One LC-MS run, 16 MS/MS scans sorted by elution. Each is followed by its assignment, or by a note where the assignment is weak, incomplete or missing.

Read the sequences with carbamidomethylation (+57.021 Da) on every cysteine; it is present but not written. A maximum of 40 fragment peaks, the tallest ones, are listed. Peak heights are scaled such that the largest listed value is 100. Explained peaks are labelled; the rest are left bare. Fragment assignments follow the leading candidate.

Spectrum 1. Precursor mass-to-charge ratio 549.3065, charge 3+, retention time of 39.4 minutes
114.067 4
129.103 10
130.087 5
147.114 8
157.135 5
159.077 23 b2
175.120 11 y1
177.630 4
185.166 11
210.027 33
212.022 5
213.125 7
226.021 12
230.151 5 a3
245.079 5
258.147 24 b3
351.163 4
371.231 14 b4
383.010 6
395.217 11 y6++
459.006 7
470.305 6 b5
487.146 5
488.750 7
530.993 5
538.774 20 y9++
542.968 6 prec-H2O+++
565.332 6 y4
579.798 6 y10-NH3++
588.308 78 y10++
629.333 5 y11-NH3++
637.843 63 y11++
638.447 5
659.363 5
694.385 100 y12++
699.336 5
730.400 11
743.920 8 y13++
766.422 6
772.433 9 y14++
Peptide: TGVLVVTGEHSPHRR as its M+1 isotope - 99%
Explained intensity: 69%
Observed mass: 1644.898 Da (M+1 peak)
Residues the ladder does not order: T7-E9, H10-S11, P12-R14

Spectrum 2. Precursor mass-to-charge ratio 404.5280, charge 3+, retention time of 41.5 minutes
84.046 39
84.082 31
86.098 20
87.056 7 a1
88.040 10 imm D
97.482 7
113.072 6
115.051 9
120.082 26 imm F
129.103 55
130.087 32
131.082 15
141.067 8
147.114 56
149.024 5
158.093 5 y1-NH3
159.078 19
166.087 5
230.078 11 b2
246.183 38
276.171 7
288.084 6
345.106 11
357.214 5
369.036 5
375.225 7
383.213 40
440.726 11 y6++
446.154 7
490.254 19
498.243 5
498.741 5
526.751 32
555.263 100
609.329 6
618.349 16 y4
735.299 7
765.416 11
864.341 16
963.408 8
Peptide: NDTFDWTRR as its M+1 isotope - 50%; NDTDFWTRR as its M+1 isotope - 10%; anything else - 40%
The peaks leave doubt about the order of one residue pair.
Observed mass: 1210.562 Da (M+1 peak)

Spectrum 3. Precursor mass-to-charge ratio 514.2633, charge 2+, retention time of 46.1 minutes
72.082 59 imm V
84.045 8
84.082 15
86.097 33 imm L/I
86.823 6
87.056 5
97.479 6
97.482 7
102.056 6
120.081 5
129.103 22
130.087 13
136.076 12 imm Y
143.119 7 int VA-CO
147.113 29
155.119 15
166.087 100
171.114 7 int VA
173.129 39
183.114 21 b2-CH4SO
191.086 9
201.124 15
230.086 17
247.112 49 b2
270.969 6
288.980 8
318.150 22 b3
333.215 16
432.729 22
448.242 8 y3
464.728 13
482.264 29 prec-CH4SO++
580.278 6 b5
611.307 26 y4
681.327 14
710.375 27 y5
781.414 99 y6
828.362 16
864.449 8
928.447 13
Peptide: M(ox)VAVYLCR - 80%; anything else - 20%
Observed mass: 1026.512 Da

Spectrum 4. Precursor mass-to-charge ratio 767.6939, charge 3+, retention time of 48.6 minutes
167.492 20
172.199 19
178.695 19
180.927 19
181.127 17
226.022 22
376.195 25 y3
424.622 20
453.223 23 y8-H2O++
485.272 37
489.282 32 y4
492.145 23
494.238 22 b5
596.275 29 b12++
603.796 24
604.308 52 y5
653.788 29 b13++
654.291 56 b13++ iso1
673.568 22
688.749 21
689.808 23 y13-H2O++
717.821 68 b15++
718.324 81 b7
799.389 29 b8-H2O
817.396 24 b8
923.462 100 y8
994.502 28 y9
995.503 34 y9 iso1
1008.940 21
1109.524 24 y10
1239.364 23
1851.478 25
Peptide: GIHGEHSVSTGEDAGVYDISNR as its M+1 isotope - 90%
Explained intensity: 67%
Observed mass: 2300.060 Da (M+1 peak)
Residues the ladder does not order: G1-E5, H6-S7, S9-E12, V16-Y17, S20-R22

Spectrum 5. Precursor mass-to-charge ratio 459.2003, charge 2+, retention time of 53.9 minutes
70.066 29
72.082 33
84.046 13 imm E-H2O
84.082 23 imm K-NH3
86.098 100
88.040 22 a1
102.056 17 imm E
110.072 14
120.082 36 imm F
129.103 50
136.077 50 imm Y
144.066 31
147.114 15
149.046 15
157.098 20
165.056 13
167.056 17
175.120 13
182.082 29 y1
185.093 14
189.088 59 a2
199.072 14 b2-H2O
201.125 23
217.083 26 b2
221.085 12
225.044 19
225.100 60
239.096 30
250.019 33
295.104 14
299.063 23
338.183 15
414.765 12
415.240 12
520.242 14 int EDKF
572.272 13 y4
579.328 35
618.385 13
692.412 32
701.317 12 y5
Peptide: DTEDKFY - 50%; anything else - 50%
Observed mass: 916.386 Da

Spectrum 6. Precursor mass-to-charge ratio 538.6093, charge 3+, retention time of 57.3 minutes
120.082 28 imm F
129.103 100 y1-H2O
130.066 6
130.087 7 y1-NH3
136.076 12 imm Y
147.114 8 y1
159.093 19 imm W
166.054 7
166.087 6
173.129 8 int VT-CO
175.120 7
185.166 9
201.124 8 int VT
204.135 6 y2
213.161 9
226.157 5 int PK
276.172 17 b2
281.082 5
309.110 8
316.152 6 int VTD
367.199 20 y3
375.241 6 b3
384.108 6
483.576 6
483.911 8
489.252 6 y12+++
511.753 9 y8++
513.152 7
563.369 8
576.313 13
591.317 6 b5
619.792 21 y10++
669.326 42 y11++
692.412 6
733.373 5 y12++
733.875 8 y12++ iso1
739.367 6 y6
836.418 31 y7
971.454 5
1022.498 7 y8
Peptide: FKVTDWPKEDYGK as its M+1 isotope - 99%
Explained intensity: 77%
Observed mass: 1612.806 Da (M+1 peak)
Residues the ladder does not order: T4-D5, K8-D10

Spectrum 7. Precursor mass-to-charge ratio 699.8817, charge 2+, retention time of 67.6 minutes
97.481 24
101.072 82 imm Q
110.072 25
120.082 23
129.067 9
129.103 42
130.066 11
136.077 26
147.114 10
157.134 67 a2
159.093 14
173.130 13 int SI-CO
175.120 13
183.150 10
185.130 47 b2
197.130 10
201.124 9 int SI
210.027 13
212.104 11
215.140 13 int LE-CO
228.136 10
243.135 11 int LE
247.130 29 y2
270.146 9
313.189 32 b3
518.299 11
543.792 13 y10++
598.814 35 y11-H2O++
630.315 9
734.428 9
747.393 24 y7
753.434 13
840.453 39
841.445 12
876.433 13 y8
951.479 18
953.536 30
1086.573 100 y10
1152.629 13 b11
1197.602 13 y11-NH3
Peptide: AIQPLEGKDSILD - 85%; anything else - 15%
Precursor mass error: +6.2 ppm
Explained intensity: 56%
Observed mass: 1397.749 Da
Residues the ladder does not order: A1-I2, P4-L5, G7-I11, L12-D13

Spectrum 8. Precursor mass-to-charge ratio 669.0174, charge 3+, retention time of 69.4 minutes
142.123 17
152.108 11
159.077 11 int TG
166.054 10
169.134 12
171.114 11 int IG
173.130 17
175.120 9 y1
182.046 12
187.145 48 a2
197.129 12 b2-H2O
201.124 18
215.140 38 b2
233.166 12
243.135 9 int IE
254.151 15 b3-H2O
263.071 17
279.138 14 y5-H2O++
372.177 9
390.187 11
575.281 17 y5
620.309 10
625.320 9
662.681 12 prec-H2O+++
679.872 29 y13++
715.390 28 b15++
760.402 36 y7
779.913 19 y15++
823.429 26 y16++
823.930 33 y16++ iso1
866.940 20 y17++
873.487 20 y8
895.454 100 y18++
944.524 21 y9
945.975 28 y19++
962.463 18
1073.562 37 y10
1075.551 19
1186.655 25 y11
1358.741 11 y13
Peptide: LTGSSEATAIEAIGKAEAER as its M+1 isotope - 99%
Explained intensity: 76%
Observed mass: 2004.030 Da (M+1 peak)
Residues the ladder does not order: E6-A7, T8-A9, G14-K15, A16-E19

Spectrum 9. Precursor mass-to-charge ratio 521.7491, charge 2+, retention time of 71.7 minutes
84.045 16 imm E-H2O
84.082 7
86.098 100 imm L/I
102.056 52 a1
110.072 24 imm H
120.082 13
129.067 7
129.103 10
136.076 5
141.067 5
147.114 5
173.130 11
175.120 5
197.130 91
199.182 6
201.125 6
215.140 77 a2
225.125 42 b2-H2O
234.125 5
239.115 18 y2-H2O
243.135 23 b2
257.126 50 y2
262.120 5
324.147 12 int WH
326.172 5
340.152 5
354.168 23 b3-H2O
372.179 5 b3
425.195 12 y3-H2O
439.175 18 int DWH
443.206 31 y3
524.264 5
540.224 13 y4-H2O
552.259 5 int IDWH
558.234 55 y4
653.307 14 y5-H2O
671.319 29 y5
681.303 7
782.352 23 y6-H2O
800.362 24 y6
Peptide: ELEIDWHT - 99%
Precursor mass error: +6.6 ppm
Explained intensity: 77%
Observed mass: 1041.484 Da
Residues the ladder does not order: E1-L2, H7-T8

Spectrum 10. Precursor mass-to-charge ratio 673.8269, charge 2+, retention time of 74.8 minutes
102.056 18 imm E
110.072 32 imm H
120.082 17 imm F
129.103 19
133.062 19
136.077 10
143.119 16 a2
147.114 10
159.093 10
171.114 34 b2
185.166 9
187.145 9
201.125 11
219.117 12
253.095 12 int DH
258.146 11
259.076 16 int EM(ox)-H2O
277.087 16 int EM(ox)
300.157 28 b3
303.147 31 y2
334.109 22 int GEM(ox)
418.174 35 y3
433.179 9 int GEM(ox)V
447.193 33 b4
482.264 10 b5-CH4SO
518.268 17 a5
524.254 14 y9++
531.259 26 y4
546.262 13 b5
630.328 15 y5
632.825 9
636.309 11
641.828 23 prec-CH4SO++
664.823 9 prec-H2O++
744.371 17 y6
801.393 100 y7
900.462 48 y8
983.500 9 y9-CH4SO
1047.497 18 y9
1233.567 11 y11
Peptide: LGEM(ox)VGNVIDHF - 99%
Precursor mass error: +4.2 ppm
Explained intensity: 82%
Observed mass: 1345.639 Da
Residues the ladder does not order: H11-F12

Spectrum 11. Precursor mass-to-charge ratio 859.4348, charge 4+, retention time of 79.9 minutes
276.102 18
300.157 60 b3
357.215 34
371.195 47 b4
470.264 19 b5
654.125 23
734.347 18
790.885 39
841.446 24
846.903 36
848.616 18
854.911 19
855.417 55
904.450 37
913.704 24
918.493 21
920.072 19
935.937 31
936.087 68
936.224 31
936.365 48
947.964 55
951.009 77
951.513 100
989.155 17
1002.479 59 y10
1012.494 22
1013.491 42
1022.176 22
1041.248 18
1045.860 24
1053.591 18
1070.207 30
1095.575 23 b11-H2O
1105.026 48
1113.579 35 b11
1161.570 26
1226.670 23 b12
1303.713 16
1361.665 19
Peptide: DLAAVEDKVTALGQESAQLQEAYPDSADDIAAK as its M+2 isotope - 55%; anything else - 45%
Observed mass: 3433.710 Da (M+2 peak)

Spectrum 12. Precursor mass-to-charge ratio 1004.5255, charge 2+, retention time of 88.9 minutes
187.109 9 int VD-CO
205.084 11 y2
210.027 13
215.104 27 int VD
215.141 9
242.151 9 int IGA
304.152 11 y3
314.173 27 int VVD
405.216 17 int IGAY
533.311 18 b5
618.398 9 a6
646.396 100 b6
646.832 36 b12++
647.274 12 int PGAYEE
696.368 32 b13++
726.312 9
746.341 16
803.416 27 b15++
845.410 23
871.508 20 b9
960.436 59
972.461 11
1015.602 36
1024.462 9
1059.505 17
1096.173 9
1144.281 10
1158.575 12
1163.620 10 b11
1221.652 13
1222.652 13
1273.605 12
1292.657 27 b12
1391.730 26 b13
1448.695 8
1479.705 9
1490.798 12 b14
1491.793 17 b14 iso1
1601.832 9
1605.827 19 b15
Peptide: KIGAYLPGAYEEVVDVVDA - 99%
Precursor mass error: +8.2 ppm
Explained intensity: 62%
Observed mass: 2007.036 Da
Residues the ladder does not order: K1-Y5, P7-A9, Y10-E11, D18-A19

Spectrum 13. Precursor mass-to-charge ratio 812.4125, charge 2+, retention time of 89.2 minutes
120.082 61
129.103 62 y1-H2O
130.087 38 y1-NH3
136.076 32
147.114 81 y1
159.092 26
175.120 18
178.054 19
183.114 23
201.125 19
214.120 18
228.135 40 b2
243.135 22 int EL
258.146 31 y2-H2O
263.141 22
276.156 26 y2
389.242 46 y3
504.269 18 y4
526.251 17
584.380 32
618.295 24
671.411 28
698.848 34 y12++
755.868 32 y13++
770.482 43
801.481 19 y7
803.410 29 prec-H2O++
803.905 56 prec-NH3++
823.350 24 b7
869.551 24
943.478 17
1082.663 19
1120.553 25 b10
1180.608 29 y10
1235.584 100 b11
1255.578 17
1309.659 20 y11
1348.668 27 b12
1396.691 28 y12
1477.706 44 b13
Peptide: LNSELEDALIDLEK with a sodium ion in place of a proton (+21.982 Da); the site is not settled - 90%
Observed mass: 1622.810 Da

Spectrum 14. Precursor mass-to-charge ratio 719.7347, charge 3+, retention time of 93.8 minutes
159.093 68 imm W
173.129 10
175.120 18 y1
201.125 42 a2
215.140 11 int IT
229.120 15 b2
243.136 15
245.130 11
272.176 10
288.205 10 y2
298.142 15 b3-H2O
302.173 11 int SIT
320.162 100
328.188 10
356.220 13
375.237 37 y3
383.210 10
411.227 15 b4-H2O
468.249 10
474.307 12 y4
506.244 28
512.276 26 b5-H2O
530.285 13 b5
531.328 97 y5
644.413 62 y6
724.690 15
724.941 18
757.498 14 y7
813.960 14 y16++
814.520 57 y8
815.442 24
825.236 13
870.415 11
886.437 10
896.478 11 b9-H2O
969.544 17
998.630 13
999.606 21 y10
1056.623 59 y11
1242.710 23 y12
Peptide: EVSITPSSLWGGQGLLGVSIR as its M+1 isotope - 99%
Explained intensity: 66%
Observed mass: 2156.182 Da (M+1 peak)
Residues the ladder does not order: E1-V2, S3-T5, P6-L9, G12-Q13

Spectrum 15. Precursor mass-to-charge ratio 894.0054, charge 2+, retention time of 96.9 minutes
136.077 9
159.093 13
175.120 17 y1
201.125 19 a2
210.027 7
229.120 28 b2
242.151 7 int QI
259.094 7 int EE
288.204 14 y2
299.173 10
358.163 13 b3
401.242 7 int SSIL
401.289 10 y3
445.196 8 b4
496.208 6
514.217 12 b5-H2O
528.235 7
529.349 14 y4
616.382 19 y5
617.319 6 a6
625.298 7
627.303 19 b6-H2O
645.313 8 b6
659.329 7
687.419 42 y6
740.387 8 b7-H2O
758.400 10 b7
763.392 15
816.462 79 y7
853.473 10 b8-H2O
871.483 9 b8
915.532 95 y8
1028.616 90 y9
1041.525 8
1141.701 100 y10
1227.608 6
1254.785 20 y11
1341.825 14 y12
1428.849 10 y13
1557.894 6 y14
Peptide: VEESSILLVEASQILR as its M+1 isotope - 99%
Explained intensity: 88%
Observed mass: 1785.996 Da (M+1 peak)
Residues the ladder does not order: V1-E2

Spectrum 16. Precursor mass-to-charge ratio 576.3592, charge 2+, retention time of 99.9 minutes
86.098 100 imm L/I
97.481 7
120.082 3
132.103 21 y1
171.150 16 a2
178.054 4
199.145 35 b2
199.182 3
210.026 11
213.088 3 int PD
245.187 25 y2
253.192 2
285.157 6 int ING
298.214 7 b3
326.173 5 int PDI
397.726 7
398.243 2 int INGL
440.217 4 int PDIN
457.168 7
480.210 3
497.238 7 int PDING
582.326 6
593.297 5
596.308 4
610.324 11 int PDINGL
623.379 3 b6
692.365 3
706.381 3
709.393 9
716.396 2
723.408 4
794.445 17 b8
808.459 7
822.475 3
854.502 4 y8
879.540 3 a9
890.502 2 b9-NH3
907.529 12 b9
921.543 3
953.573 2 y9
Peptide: VVVPDINGLLL - 99%
Precursor mass error: +6.7 ppm
Explained intensity: 75%
Observed mass: 1150.704 Da
Residues the ladder does not order: P4-I6, N7-G8

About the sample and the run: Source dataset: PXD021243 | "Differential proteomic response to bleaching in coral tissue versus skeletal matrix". The sample: organism: Montipora capitata; material: skeletal matrix; treatment: non-bleached. Digestion enzyme: trypsin. Mass spectrometer: Q Exactive. Fragmentation method: HCD.